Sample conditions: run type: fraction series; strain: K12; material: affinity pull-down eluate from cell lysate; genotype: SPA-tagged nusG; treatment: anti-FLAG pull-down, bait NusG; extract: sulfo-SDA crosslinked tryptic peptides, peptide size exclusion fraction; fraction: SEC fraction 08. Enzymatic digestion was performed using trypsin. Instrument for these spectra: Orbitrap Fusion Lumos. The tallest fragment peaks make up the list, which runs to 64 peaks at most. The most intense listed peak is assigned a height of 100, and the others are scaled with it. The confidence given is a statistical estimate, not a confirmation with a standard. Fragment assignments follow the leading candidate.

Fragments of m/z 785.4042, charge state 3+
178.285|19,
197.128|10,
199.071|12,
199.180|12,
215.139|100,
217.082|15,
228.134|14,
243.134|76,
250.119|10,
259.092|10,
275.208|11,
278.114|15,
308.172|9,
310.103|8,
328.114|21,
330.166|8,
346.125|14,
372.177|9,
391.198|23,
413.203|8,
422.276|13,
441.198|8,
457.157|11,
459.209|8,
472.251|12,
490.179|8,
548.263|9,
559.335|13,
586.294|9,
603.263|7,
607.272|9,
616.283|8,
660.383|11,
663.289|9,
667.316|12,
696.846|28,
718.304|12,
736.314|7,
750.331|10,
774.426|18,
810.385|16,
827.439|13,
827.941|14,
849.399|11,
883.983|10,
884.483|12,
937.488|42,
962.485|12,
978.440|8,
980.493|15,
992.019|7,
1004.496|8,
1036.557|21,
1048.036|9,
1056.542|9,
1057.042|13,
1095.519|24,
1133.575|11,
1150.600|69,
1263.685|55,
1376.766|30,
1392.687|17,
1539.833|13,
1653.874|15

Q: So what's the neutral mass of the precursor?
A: A neutral mass of 2353.191 Da follows from (m/z − 1.00728) × 3.

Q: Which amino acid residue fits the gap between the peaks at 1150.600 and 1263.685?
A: A gap of 113.085 fits leucine or isoleucine (L/I), residue mass 113.084.

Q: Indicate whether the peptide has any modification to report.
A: Nope.

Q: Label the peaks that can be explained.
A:
ion	m/z
y(2) +KK	275.208
y(3) +F	422.276
y(4) +H	559.335
y(5) +T	660.383
y(6) +N	774.426
y(7) +Y	937.488
y(8) +V	1036.557
y(9) +N	1150.600
y(10) +L	1263.685
y(11) +L	1376.766
y(12) +Y	1539.833
y(13) +N	1653.874
y(13)^2	827.439
y(14)^2 +I	883.983
y(16)^2 +SE	992.019
y(17)^2 +E	1056.542
b(2) +IE	243.134
b(3) +E	372.177
b(4) +S	459.209
b(8)	978.440
y(9)-17	1133.575
y(17)-17^2	1048.036
b(4)-18	441.198
a(2)	215.139
internal ES-18	199.071
internal ES	217.082
internal IN	228.134
internal NY-28	250.119
internal EE	259.092
internal NY	278.114
internal EES-18	328.114
internal SEI	330.166
internal EES	346.125
internal INY	391.198
y(13)^2 13C	827.941
y(14)^2 13C	884.483
y(17)^2 13C	1057.042

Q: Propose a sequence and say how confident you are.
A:
* IEESEINYLLNVYNTHFKK - confident, 99%